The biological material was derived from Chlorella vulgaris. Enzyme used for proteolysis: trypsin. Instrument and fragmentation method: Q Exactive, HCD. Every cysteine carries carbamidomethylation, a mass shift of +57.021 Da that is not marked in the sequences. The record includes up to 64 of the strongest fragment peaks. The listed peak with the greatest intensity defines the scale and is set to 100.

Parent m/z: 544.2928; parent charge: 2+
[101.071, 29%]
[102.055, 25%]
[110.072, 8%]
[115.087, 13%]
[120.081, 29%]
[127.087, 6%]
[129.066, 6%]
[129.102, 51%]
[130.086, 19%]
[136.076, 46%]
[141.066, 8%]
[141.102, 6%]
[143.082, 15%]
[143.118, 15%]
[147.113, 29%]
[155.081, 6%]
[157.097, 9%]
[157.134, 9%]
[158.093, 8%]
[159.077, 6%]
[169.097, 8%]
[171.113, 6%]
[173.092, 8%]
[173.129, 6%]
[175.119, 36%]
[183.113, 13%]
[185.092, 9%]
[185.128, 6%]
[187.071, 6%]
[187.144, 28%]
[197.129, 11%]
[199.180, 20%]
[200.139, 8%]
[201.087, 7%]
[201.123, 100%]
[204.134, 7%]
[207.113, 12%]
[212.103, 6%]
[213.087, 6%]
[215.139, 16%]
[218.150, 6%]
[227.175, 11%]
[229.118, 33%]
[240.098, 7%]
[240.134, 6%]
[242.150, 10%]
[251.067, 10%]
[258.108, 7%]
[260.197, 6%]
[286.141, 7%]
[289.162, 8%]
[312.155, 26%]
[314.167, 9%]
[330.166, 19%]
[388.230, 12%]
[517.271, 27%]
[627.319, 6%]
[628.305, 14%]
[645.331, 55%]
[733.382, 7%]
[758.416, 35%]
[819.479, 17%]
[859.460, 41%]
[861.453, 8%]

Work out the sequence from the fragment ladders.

The precursor m/z of 544.2928 at charge 2+ translates to a neutral mass of 1086.571 Da.

The y ions, taken from the C-terminus, build up from water plus a proton (19.018):
y1 175.119: +156.101 = R
y2 289.162: +114.043 = N
y3 388.230: +99.068 = V
y4 517.271: +129.041 = E
y5 645.331: +128.060 = Q
y6 758.416: +113.085 = L/I
y7 859.460: +101.044 = T
Interval from the last y ion to the full peptide (MH+): 228.12 = tentatively D + L/I, or E + V, order unknown

The b series goes from the N-terminus, and its starting value is a proton (1.007):
b2 229.118: +228.111 = tentatively D + L/I, or E + V, or M + P, order unknown
b3 330.166: +101.048 = T

These singly charged ions give only part of the sequence: {228.111}TLQEVNR. L is written for L/I.

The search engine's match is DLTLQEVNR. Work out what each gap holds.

228.111 Da is DL, whose residues add up to 228.111.
Calculated mass 1086.567 Da; observed 1086.571 Da.

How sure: 99%
What each peak is: 175.119 = y_1; 289.162 = y_2; 388.230 = y_3; 517.271 = y_4; 645.331 = y_5; 758.416 = y_6; 859.460 = y_7; 229.118 = b_2; 330.166 = b_3; 158.093 = y_1-NH3; 627.319 = y_5-H2O; 628.305 = y_5-NH3; 314.167 = y_5-H2O^2; 312.155 = b_3-H2O; 201.123 = a_2; 187.144 = internal-LT-CO; 197.129 = internal-LT-H2O; 215.139 = internal-LT; 240.098 = internal-QE-H2O; 242.150 = internal-LQ; 258.108 = internal-QE; 101.071 = imm. Q; 102.055 = imm. E